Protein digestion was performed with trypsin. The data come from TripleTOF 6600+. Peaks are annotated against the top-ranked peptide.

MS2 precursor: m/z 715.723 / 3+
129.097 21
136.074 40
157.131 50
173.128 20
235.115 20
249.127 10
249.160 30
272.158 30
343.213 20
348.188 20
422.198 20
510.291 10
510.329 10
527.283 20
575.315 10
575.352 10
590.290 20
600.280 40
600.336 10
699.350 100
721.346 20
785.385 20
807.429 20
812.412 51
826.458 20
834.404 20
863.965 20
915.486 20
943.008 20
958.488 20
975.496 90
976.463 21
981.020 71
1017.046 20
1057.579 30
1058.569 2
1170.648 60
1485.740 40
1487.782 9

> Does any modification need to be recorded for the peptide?
None.

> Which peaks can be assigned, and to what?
{"imm Y": 136.07, "a2": 157.13, "b3": 272.16, "SFL internal": 348.19, "y4": 600.28, "y5": 699.35, "y13²⁺": 807.43, "y14²⁺": 863.97, "y7": 975.50, "y16²⁺": 981.02, "b10": 1057.58, "b11": 1170.65, "y12": 1485.74}

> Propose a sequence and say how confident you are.
LASFLKPGGWLYIVDFYR [almost certain]

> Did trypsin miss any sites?
None present.

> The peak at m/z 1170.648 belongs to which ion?
m/z 1170.648 is due to b11, that is, the first 11 residues (LASFLKPGGWL), charge 1+.

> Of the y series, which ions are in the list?
y4, y5, y7, y12, y13, y14 and y16.

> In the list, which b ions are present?
b3, b10 and b11.